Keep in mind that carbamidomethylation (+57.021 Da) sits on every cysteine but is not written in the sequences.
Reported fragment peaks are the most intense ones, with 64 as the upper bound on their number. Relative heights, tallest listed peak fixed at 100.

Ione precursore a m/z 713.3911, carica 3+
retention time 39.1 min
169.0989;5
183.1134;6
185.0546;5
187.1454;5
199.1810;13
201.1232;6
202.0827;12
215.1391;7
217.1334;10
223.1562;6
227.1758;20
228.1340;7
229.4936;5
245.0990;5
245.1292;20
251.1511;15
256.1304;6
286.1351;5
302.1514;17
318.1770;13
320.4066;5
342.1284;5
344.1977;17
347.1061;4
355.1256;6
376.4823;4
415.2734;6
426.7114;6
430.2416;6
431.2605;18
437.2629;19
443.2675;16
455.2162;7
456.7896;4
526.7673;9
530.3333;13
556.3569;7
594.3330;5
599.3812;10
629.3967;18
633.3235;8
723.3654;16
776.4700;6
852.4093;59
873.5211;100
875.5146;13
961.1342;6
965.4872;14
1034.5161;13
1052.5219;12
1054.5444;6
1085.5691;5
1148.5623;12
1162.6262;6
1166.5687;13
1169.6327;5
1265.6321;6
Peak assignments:
y3	318.18
y4	431.26
y5	530.33
y6	629.40
y7	776.47
y8	873.52
y8²⁺	437.26
b2	251.15
b5	594.33
b6	723.37
b7	852.41
b7²⁺	426.71
b8	965.49
b9	1052.52
b9²⁺	526.77
b10	1166.57
b11	1265.63
b11²⁺	633.32
b9-H2O	1034.52
b10-H2O	1148.56
a2	223.16
int. LS-H2O	183.11
int. LL-CO	199.18
int. LS	201.12
int. SN	202.08
int. PF-CO	217.13
int. LL	227.18
int. PF	245.13
int. VPF	344.20
int. VPFV	443.27
Suggested sequence: HLLETEELSNVPFVVLGNK - high, 99%
PTMs: none; Calculated monoisotopic mass: 2137.1419 Da; Intensity explained: 74%; Measured neutral mass: 2137.151 Da; Residues whose order the peaks leave open: H1-L2, L3-T5, G17-K19

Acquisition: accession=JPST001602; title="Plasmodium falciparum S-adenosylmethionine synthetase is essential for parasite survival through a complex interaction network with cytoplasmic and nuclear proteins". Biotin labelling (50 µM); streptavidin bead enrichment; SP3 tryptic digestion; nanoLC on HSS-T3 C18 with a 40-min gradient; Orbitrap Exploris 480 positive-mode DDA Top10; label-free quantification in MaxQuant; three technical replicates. Proteolysis was carried out with trypsin. For these spectra the fragmentation method was HCD.